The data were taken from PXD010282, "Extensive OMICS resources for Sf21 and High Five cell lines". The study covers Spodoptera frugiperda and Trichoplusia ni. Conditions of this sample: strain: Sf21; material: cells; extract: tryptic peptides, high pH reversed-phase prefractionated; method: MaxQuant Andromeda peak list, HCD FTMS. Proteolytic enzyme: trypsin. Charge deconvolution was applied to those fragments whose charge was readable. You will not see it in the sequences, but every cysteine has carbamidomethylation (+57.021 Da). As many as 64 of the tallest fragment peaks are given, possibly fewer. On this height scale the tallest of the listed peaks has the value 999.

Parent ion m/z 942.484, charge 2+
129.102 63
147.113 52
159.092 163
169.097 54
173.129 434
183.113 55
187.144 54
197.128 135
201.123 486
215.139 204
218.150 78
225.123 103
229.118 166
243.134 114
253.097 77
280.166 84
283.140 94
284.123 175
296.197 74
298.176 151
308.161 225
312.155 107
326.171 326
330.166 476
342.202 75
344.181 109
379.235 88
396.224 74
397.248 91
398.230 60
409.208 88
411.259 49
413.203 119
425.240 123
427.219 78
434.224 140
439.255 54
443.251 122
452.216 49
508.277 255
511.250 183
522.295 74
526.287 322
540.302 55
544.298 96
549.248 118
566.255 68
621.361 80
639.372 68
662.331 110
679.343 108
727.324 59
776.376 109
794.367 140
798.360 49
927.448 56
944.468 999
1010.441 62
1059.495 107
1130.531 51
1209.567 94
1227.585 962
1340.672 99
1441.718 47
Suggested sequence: TVELTLPADPANLDSEAK, 99%
Calculated mass: 1882.9524 Da | Intensity explained: 76% | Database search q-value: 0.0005 | Order not shown by the fragments: T1-V2, P10-A11, S15-E16
Fragment annotation:
y_1-H2O: 129.10
y_1: 147.11
int PA: 169.10
a_2: 173.13
b_2-H2O: 183.11
int LT-CO: 187.14
int LT-H2O: 197.13
b_2: 201.12
int LT: 215.14
y_2: 218.15
int EL-H2O: 225.12
int VE: 229.12
int EL: 243.13
int PAN: 283.14
int PAD: 284.12
b_3-H2O: 312.16
int ELT-H2O: 326.17
b_3: 330.17
int VEL: 342.20
int ELT: 344.18
int PANL: 396.22
b_4-H2O: 425.24
y_4: 434.22
b_4: 443.25
int PADPA: 452.22
int PANLD: 511.25
b_5-H2O: 526.29
b_5: 544.30
y_5: 549.25
int PADPAN: 566.26
b_6-H2O: 639.37
y_6: 662.33
y_7: 776.38
y_9-NH3: 927.45
y_9: 944.47
y_10: 1059.50
y_11: 1130.53
y_12-H2O: 1209.57
y_12: 1227.59
y_13: 1340.67
y_14: 1441.72